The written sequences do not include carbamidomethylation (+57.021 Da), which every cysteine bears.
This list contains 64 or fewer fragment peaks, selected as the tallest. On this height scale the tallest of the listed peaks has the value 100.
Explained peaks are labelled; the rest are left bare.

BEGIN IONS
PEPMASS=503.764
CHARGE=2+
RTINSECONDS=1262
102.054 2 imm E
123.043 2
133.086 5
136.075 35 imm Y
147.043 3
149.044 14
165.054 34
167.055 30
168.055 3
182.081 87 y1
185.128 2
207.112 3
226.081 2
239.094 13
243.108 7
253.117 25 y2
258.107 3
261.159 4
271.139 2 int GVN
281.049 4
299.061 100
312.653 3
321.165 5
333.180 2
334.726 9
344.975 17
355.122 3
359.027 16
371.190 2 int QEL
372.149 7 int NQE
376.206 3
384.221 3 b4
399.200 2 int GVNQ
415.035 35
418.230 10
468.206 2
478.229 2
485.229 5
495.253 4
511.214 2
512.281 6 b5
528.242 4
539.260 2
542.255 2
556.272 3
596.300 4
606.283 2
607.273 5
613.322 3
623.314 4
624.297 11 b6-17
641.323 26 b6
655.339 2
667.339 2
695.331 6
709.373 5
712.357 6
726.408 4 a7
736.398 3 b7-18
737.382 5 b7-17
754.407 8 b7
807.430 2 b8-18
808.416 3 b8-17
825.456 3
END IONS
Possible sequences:
1. IGVNQELAY	99%
PTMs: none; Formula: C45H71N11O15; Theoretical neutral mass: 1005.5131 Da; Share of listed intensity explained: 37%; Source protein: Alpha-S1-casein (CSN1S1, P02662); Taxon: Bos taurus; Neutral mass: 1005.513 Da; Specificity: one end was not made by the enzyme; Order not shown by the fragments: I1-N4

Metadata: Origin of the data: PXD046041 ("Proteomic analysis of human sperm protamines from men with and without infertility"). Taxonomy: Homo sapiens. Conditions of this sample: material: sperm; extract: acid-extracted protamines, gel bands of protamine 1 and 2. Enzyme: chymotrypsin. Recorded on Orbitrap Fusion Lumos.